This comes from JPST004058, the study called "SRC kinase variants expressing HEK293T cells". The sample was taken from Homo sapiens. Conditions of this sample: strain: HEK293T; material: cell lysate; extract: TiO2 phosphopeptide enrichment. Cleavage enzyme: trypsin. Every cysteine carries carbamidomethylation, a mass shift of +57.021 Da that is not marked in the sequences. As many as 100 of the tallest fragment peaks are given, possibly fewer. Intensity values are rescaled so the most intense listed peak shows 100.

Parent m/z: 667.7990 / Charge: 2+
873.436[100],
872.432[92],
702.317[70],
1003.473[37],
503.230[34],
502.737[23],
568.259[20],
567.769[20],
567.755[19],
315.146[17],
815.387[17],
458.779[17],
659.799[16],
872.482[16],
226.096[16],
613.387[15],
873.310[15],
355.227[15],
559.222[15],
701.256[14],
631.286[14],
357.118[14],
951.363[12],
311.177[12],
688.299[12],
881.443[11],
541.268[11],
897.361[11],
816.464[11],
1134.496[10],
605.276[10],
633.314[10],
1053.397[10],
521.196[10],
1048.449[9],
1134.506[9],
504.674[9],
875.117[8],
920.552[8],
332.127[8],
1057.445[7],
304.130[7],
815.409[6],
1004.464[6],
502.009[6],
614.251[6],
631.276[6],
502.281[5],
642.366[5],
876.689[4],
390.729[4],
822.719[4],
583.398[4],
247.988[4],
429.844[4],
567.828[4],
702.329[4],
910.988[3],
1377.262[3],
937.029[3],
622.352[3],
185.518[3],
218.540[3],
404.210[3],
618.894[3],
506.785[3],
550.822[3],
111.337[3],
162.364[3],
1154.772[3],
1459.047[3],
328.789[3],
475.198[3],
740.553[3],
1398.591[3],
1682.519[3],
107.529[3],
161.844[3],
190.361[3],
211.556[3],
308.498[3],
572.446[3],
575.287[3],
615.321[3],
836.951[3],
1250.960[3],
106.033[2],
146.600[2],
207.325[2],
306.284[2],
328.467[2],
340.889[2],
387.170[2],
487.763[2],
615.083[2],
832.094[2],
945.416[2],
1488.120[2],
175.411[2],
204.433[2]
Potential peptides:
* EAMMGLAQIY[Phospho]K - low, 60%
* EAMMGLAQLY[Phospho]K - very low, 35%
Peak labels under the best match: a3+ (304.13), b3+ (332.13), y3+ (503.23), y9++ (567.76), y9++ isotope (568.26), y4-NH3+ (614.25), y4+ (631.29), y5+ (702.32), y6+ (815.41), y7+ (872.43), y7+ isotope (873.44), y8+ (1003.47), y9+ (1134.51)